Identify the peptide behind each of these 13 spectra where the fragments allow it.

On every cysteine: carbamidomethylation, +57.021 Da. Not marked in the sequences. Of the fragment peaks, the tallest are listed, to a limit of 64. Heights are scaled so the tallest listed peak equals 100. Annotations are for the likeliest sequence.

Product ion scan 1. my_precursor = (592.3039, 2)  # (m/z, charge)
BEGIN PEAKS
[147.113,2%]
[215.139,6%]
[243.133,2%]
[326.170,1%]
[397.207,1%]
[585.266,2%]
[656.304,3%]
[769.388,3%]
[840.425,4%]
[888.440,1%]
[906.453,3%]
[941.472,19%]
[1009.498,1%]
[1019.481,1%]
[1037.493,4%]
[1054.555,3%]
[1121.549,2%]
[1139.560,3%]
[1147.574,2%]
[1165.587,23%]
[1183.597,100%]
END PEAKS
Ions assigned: no assignments
Best match: no confident match

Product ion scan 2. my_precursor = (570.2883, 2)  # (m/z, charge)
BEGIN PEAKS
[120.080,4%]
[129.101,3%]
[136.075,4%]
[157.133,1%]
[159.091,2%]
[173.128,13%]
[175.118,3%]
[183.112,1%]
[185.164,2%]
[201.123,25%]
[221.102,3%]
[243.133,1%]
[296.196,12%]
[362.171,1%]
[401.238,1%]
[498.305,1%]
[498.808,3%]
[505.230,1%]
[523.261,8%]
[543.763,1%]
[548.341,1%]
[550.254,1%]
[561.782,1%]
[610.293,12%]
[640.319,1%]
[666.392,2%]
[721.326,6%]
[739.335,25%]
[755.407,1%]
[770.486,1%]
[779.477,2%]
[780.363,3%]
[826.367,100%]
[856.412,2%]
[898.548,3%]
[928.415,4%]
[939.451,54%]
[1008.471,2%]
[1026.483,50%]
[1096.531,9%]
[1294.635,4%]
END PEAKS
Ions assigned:
- 120.080: imm. F
- 173.128: a(2)
- 175.118: y(1)
- 183.112: b(2)-H2O
- 201.123: b(2)
- 296.196: b(3)-H2O
- 401.238: b(4)
- 505.230: y(10)-NH3 2+
- 523.261: y(5)
- 610.293: y(6)
- 721.326: y(7)-H2O
- 739.335: y(7)
- 826.367: y(8)
- 939.451: y(9)
- 1008.471: y(10)-H2O
- 1026.483: y(10)
Best match: ISIST(fo)SGGSFR
ID confidence: 0.90
Error: +0.2 ppm; Order taken from the database: G7-F10

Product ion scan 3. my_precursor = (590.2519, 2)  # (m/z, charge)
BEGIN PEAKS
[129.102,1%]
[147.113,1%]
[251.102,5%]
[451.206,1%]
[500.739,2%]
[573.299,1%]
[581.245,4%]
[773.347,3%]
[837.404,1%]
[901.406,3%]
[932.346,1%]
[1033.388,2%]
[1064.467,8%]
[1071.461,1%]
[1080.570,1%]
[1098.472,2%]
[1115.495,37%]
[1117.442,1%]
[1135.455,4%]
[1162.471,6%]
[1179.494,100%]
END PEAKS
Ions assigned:
- 129.102: y(1)-H2O
- 147.113: y(1)
- 251.102: a(2)
- 451.206: y(7) 2+
- 581.245: prec-H2O 2+
- 773.347: y(6)
- 837.404: y(7)-CH4SO
- 901.406: y(7)
- 932.346: b(7)
- 1033.388: b(8)
- 1064.467: y(8)
- 1179.494: prec
Best match: DYQELM(ox)NTK with a sodium ion in place of a proton (+21.982 Da); the site is not settled
ID confidence: 0.75

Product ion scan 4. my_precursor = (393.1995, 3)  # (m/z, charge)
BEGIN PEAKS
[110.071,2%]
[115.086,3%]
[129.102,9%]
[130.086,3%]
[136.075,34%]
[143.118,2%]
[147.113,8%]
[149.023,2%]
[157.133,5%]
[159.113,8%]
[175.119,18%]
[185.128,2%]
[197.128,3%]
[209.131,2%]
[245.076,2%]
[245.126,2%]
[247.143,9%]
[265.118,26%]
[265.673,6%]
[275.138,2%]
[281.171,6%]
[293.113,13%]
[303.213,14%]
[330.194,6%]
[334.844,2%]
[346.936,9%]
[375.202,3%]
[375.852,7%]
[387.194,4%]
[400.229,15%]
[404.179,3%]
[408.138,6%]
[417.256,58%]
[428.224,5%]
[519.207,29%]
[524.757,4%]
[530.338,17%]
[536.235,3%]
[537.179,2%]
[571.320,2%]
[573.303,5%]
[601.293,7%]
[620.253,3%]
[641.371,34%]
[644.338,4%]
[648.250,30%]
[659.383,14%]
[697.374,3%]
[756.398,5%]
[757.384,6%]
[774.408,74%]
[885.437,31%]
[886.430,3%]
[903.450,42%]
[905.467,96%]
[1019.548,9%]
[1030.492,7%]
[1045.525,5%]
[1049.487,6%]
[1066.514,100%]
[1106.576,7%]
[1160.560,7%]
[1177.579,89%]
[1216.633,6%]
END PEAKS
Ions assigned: no assignments
Best match: no confident match

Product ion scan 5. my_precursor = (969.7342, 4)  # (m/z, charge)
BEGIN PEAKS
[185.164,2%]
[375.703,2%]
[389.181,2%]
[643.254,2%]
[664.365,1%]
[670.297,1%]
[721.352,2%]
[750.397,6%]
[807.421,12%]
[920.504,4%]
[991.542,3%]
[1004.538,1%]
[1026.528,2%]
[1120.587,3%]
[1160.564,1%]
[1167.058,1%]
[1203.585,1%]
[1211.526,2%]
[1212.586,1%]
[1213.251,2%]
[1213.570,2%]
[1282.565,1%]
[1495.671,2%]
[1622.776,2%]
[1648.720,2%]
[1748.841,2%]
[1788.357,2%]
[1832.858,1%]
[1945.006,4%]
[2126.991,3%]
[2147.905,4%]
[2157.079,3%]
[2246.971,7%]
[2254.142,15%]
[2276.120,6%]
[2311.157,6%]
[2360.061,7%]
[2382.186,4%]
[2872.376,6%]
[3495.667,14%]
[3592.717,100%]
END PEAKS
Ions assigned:
- 375.703: y(6) 2+
- 664.365: b(7)
- 750.397: y(6)
- 807.421: y(7)
- 920.504: y(8)
- 991.542: y(9)
- 1004.538: b(11)
- 1120.587: y(10)
- 1622.776: b(18)
- 1788.357: y(36)-NH3 2+
- 1945.006: y(18)
- 2157.079: y(20)
- 2254.142: y(21)
- 2311.157: y(22)
- 2360.061: b(25)
- 2382.186: y(23)
- 2872.376: y(28)
- 3495.667: y(35)
- 3592.717: y(36)
Best match: LGLPPGEGSPVPGNAEAGPPDPDESAVLLEAIGPVHQNR plus a sodium ion in place of a proton (+21.982 Da), site not determined
ID confidence: 0.40

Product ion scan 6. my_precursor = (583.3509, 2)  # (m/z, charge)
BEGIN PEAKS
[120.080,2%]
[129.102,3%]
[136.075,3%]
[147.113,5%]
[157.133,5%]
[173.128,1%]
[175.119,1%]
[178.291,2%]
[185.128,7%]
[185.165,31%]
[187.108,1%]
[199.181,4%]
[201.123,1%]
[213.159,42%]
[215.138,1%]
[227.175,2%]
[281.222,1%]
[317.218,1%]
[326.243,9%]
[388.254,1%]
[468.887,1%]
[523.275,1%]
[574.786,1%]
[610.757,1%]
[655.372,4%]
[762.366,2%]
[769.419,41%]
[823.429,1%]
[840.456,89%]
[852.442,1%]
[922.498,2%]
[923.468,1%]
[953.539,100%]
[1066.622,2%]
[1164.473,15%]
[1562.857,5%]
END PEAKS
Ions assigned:
- 129.102: y(1)-H2O
- 147.113: y(1)
- 157.133: int. IA-CO
- 185.128: int. IA
- 185.165: a(2)
- 199.181: int. LI-CO
- 213.159: b(2)
- 227.175: int. LI
- 317.218: y(3)
- 326.243: b(3)
- 388.254: y(4)
- 655.372: y(7)
- 769.419: y(8)
- 823.429: y(9)-NH3
- 840.456: y(9)
- 953.539: y(10)
- 1066.622: y(11)
Best match: VLIANN(-nh3)GIAAVK
ID confidence: 0.65
Alternative assignments: VLIAN(-nh3)NGIAAVK (0.10)
The peaks do not settle the modification site.

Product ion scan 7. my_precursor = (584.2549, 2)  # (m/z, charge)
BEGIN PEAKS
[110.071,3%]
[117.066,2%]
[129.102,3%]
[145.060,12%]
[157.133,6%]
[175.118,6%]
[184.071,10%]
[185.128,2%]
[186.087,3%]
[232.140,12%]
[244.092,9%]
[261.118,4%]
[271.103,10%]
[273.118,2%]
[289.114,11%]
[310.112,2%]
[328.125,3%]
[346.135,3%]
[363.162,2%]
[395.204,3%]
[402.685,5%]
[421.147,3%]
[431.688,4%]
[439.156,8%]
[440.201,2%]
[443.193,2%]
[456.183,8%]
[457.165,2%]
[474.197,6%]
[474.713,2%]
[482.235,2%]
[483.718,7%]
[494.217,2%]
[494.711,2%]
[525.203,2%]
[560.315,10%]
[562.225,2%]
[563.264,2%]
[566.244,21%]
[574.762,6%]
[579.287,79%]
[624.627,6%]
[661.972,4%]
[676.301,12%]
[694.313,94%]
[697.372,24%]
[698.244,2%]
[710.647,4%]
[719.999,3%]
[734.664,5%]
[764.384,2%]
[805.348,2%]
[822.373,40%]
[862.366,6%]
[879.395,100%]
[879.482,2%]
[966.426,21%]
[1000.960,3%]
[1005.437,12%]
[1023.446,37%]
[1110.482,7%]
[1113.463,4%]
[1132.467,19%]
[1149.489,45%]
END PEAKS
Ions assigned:
- 117.066: a(2)
- 145.060: b(2)
- 175.118: y(1)
- 184.071: b(3)-H2O
- 186.087: int. GQ
- 232.140: y(2)
- 244.092: int. QS(fo)
- 261.118: a(4)
- 271.103: b(4)-H2O
- 273.118: int. SGQ
- 289.114: b(4)
- 328.125: b(5)-H2O
- 346.135: b(5)
- 395.204: y(3)
- 402.685: y(7)-H2O 2+
- 431.688: y(8)-NH3 2+
- 440.201: y(8) 2+
- 456.183: b(6)-H2O
- 457.165: b(6)-NH3
- 474.197: b(6)
- 474.713: y(9)-H2O 2+
- 482.235: y(4)
- 483.718: y(9) 2+
- 579.287: y(5)
- 676.301: y(6)-H2O
- 694.313: y(6)
- 805.348: y(7)-NH3
- 822.373: y(7)
- 862.366: y(8)-NH3
- 879.395: y(8)
- 966.426: y(9)
- 1005.437: y(10)-H2O
- 1023.446: y(10)
- 1110.482: y(11)
Best match: GSGSGQS(fo)PSYGR
ID confidence: 0.90
Error: +0.0 ppm; Order taken from the database: none

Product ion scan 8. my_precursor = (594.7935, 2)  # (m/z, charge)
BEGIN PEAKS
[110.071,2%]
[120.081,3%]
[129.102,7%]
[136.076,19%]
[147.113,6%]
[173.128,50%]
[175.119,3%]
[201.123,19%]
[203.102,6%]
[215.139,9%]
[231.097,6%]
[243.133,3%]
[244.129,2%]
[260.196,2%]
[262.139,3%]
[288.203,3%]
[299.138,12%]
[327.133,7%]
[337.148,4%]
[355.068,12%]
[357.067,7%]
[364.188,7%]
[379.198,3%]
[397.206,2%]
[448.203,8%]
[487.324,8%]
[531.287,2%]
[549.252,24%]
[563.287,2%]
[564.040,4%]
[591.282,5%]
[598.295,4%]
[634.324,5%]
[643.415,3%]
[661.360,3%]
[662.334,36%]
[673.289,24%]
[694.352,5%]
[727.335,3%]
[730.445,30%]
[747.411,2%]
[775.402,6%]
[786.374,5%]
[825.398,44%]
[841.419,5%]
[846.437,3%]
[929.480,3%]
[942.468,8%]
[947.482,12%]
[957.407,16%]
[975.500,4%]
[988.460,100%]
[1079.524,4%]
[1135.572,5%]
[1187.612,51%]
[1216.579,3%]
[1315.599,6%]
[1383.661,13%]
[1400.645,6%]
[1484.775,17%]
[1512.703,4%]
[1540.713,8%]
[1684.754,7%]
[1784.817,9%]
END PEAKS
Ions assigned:
- 129.102: y(1)-H2O
- 136.076: imm. Y
- 147.113: y(1)
- 173.128: a(2)
- 201.123: b(2)
- 215.139: int. IT
- 244.129: y(2)-H2O
- 262.139: y(2)
- 299.138: int. YY-CO
- 327.133: int. YY
- 364.188: b(3)
- 448.203: y(4)
- 549.252: y(5)
- 662.334: y(6)
- 825.398: y(7)
- 988.460: y(8)
Best match: SIYYITGES(fo)K
ID confidence: 0.90
Error: +1.2 ppm; Order taken from the database: S1-I2, G7-E8

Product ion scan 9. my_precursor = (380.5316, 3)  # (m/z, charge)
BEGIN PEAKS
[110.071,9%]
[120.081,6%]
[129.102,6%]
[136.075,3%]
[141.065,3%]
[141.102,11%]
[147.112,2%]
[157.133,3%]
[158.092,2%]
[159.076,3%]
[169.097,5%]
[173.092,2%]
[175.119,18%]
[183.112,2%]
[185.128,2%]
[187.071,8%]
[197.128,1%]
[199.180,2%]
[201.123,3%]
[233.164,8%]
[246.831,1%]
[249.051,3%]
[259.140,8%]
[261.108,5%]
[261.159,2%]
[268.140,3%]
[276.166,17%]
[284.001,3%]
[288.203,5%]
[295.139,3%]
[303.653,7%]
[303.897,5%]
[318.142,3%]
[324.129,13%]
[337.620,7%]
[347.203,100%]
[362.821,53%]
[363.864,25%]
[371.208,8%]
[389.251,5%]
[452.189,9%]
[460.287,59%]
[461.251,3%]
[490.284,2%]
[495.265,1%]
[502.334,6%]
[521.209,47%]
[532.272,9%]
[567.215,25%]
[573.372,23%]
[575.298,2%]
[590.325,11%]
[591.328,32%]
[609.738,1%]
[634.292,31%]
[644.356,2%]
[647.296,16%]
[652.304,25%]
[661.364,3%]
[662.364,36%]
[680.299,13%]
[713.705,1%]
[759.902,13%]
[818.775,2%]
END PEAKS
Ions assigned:
- 110.071: imm. H
- 157.133: int. LA-CO
- 158.092: y(1)-NH3
- 159.076: a(2)
- 173.092: int. AT
- 175.119: y(1)
- 185.128: int. LA
- 187.071: b(2)
- 259.140: y(2)-NH3
- 276.166: y(2)
- 324.129: b(3)
- 347.203: y(3)
- 452.189: b(4)
- 460.287: y(4)
- 567.215: b(5)
- 573.372: y(5)
- 652.304: a(6)
- 680.299: b(6)
Best match: DAHQS(fo)LLATR
ID confidence: 0.90
Error: -0.1 ppm; Order taken from the database: D1-A2

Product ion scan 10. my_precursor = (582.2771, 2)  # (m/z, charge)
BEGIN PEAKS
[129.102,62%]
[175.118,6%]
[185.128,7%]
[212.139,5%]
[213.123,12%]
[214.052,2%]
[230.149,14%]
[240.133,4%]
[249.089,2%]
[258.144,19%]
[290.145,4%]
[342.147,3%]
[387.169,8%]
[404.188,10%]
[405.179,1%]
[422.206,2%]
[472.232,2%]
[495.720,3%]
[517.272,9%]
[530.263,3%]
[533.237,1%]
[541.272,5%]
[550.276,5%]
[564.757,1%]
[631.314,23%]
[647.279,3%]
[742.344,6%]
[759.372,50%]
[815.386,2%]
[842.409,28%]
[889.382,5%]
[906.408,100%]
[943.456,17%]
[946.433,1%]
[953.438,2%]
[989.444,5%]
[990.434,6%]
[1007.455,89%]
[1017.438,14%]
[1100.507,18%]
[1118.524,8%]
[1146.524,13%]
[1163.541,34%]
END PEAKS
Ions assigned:
- 129.102: a(1)
- 175.118: y(1)
- 230.149: a(2)
- 240.133: b(2)-H2O
- 249.089: int. TM(ox)
- 258.144: b(2)
- 290.145: y(2)
- 387.169: b(3)-H2O
- 404.188: y(3)
- 405.179: b(3)
- 495.720: y(8)-NH3 2+
- 517.272: y(4)
- 533.237: b(4)
- 550.276: prec-CH4SO 2+
- 631.314: y(5)
- 647.279: b(5)
- 759.372: y(6)
- 842.409: y(7)-CH4SO
- 889.382: y(7)-NH3
- 906.408: y(7)
- 943.456: y(8)-CH4SO
- 990.434: y(8)-NH3
- 1007.455: y(8)
- 1163.541: prec
Best match: (carb)-ITM(ox)QNLNDR
ID confidence: 0.40
Alternative assignments: (carb)-LTM(ox)QNLNDR (0.40)
These differ only by I and L, which have the same mass.

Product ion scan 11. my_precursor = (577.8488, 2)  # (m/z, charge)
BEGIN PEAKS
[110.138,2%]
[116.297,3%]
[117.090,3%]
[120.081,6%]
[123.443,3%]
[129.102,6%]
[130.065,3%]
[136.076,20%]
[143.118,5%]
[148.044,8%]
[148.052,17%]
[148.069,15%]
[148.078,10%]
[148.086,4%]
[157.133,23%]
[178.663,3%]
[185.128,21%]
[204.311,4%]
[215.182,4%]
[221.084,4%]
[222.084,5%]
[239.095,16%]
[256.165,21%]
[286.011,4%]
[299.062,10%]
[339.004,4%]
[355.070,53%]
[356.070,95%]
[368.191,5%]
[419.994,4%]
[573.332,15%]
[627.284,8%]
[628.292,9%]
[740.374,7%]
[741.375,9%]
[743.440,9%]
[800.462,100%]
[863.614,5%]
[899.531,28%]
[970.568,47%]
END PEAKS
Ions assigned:
- 157.133: a(2)
- 185.128: b(2)
- 256.165: b(3)
- 573.332: y(5)
- 743.440: y(7)
- 800.462: y(8)
- 899.531: y(9)
- 970.568: y(10)
Best match: ALAVGGLGS(fo)IIR
ID confidence: 0.35

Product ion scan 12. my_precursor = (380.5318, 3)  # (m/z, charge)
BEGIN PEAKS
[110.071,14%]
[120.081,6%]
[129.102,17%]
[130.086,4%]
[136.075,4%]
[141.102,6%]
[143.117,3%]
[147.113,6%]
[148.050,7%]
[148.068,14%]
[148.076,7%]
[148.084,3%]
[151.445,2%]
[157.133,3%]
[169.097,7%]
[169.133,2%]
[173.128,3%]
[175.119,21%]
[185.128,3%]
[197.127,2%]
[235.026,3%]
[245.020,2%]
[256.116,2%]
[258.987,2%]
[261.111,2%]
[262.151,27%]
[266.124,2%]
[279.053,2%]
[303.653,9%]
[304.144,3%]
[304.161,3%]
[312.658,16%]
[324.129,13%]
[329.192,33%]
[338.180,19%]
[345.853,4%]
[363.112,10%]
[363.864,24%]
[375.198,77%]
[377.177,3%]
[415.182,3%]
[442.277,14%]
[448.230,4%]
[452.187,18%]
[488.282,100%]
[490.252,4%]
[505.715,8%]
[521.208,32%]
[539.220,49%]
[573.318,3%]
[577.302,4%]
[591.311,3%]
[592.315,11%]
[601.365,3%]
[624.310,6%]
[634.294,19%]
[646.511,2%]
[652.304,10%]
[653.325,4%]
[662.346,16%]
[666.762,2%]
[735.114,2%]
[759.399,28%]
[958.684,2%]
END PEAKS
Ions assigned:
- 110.071: imm. H
- 157.133: int. LA-CO
- 175.119: y(1)
- 185.128: int. LA
- 261.111: b(5)-H2O 2+
- 266.124: int. HQ
- 304.161: y(2)
- 324.129: b(3)
- 375.198: y(3)
- 452.187: b(4)
- 488.282: y(4)
- 521.208: b(5)-H2O
- 539.220: b(5)
- 601.365: y(5)
- 624.310: a(6)
- 634.294: b(6)-H2O
- 652.304: b(6)
Best match: DAHQSLLAT(fo)R
ID confidence: 0.90
Error: +0.4 ppm; Order taken from the database: D1-H3

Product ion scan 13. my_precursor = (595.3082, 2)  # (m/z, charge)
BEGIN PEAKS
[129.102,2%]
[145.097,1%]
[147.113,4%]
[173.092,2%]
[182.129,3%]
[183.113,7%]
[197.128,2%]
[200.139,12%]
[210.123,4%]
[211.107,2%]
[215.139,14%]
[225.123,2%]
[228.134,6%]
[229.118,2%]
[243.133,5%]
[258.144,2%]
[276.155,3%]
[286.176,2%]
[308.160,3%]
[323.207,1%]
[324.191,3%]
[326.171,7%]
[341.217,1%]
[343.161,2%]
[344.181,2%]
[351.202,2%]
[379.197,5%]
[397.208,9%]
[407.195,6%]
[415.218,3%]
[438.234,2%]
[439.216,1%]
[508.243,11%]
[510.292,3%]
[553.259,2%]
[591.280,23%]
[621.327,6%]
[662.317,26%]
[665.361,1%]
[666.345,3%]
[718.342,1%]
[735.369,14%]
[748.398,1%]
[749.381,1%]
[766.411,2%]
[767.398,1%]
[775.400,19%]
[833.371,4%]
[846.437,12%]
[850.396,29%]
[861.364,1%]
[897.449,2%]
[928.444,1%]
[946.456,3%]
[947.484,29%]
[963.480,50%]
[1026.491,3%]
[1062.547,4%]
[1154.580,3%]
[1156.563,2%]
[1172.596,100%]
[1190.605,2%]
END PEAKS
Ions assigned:
- 129.102: y(1)-H2O
- 147.113: y(1)
- 215.139: a(2)
- 225.123: b(2)-H2O
- 243.133: b(2)
- 286.176: int. ITA
- 326.171: b(3)-H2O
- 344.181: b(3)
- 379.197: y(7)-H2O 2+
- 397.208: b(4)-H2O
- 407.195: y(3)
- 415.218: b(4)
- 510.292: b(5)-H2O
- 591.280: y(5)
- 662.317: y(6)
- 775.400: y(7)
- 846.437: y(8)
- 947.484: y(9)
Best match: EITALAPST(fo)MK
ID confidence: 0.60
Alternative assignments: EITALAPS(fo)TMK (0.25)
The peaks do not settle the modification site.

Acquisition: The sample was prepared from Mus musculus. Proteins were cut into peptides with trypsin. Spectra from Orbitrap Fusion Lumos. Charge deconvolution was applied to those fragments whose charge was readable.